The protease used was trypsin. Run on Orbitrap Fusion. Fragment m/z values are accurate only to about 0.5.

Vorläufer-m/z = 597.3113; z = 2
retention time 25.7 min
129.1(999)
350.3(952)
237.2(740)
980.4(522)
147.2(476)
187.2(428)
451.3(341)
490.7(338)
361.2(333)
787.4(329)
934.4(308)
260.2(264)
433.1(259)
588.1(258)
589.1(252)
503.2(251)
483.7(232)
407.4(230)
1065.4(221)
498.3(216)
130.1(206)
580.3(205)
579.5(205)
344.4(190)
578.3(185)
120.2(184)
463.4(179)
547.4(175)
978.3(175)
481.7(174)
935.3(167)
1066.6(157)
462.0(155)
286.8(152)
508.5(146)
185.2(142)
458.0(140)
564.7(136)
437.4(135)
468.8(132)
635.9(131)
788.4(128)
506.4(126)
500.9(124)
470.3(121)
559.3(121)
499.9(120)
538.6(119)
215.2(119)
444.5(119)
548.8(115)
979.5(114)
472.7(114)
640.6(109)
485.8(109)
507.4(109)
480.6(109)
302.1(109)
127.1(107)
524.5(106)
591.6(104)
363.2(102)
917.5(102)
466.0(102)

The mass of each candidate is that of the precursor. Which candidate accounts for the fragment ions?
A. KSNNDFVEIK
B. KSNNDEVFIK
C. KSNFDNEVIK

B: KSNNDEVFIK. Per candidate, the matched b and y ions number 10 for A, 14 for B and 8 for C.

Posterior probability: 0.99
Peaks accounted for: 129.1 is y1-H2O, 147.2 is y1, 787.4 is b7, 934.4 is b8, 260.2 is y2, 407.4 is y3, 1065.4 is y9, 120.2 is imm. F, 978.3 is y8, 935.3 is b8 13C, 1066.6 is y9 13C, 788.4 is b7 13C, 506.4 is y4, 559.3 is b5, 979.5 is y8 13C, 524.5 is b9²⁺ or y9-H2O²⁺, 917.5 is b8-NH3